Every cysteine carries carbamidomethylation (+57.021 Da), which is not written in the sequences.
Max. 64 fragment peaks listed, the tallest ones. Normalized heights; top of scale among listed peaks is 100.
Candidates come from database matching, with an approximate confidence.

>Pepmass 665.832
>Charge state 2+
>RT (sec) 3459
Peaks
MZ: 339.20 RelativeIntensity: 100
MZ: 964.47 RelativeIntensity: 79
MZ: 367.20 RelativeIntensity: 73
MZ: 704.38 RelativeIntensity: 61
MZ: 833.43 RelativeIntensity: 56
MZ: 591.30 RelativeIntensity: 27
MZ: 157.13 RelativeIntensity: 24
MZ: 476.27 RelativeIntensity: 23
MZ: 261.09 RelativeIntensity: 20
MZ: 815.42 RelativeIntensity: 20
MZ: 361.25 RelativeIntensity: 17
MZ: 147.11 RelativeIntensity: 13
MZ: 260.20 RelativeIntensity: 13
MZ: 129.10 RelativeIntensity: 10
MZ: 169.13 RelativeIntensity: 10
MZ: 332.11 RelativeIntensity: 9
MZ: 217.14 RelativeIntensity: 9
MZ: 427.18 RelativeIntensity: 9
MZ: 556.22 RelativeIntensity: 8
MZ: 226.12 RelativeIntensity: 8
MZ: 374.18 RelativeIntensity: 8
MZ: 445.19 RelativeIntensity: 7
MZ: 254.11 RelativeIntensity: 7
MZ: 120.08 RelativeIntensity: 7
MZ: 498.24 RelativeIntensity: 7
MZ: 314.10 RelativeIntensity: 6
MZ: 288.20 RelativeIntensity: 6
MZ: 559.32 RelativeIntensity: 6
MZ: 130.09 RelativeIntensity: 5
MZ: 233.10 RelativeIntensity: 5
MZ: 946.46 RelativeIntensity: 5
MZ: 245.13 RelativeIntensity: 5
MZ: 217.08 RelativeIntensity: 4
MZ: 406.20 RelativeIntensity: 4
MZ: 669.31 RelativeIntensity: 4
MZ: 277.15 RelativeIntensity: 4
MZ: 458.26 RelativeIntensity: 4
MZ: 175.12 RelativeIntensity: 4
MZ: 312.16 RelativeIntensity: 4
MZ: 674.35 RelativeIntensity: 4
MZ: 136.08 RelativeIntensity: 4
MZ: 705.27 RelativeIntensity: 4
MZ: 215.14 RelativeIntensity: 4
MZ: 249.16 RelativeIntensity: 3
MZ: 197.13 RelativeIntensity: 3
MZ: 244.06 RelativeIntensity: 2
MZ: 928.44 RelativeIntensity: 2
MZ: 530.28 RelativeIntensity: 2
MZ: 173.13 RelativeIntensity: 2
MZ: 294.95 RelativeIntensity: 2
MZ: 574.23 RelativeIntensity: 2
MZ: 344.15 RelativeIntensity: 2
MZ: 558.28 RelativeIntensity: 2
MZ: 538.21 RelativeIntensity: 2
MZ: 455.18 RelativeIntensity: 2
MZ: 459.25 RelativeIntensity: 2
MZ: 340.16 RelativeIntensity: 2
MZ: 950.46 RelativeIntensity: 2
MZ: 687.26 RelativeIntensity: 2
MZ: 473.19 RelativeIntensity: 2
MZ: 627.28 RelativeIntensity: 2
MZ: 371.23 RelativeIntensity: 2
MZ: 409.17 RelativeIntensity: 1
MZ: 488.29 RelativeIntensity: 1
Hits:
* [Gln->pyro-Glu]-QAAIMELDDTLK, probability 99%
Modified residues: cyclisation to pyroglutamate on the N-terminus | Molecular formula: C57H95N13O21S | Monoisotopic mass: 1329.6486 Da | Matched intensity: 82% | Observed mass: 1329.649 Da
Peaks accounted for: 129.10 is y1-H2O | 130.09 is y1-NH3 | 147.11 is y1 | 197.13 is TL-H2O internal | 215.14 is TL internal | 217.08 is DT internal | 217.14 is IM-CO internal | 226.12 is a3 | 233.10 is ME-CO internal | 245.13 is IM internal | 254.11 is b3 | 260.20 is y2 | 261.09 is ME internal | 314.10 is DDT-H2O internal | 332.11 is DDT internal | 339.20 is a4 | 344.15 is LDD internal | 361.25 is y3 | 367.20 is b4 | 374.18 is IME internal | 445.19 is LDDT internal | 458.26 is y4-H2O | 473.19 is ELDD internal | 476.27 is y4 | 498.24 is b5 | 591.30 is y5 | 627.28 is b6 | 704.38 is y6 | 815.42 is y7-H2O | 833.43 is y7 | 946.46 is y8-H2O | 964.47 is y8

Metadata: Sample from Homo sapiens. Fragmentation was carried out by HCD.